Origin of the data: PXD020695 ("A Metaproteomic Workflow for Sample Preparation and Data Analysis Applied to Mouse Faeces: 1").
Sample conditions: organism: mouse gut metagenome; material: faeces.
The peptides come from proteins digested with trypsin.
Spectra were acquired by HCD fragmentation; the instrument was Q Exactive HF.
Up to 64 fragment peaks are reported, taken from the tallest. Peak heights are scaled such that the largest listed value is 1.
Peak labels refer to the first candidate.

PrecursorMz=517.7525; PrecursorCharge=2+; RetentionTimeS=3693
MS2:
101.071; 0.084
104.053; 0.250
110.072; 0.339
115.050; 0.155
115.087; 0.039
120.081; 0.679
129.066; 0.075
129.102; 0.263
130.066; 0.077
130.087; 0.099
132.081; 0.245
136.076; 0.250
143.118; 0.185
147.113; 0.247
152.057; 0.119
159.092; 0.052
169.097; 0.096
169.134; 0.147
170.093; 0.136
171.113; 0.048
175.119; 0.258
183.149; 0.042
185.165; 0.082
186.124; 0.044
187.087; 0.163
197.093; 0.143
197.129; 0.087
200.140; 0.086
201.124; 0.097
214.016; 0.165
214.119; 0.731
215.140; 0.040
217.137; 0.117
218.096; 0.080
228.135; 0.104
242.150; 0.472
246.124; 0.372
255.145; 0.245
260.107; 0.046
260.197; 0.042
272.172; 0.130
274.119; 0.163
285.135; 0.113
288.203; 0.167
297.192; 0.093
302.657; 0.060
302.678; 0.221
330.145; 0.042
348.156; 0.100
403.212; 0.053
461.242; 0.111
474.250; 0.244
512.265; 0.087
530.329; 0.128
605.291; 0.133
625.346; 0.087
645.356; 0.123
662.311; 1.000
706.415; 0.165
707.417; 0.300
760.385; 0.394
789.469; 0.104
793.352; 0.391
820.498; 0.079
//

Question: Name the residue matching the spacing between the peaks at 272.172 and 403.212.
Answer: A gap of 131.040 fits methionine (M), residue mass 131.040.

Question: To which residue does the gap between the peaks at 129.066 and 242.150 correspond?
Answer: The gap amounts to 113.084; the matching residue is leucine or isoleucine (L/I) at residue mass 113.084.

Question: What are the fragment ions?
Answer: 175.119 = y1, 272.172 = y2, 403.212 = y3, 474.250 = y4, 605.291 = y5, 662.311 = y6, 793.352 = y7, 129.066 = b2, 242.150 = b3, 255.145 = y2-NH3, 101.071 = a2, 260.107 = int GMA, 104.053 = immonium M

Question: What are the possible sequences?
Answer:
1. AGLMGMAMPR, 0.99

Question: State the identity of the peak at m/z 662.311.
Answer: The signal at m/z 662.311 corresponds to y6, namely the last 6 residues (GMAMPR), charge 1+.

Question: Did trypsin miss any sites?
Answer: None.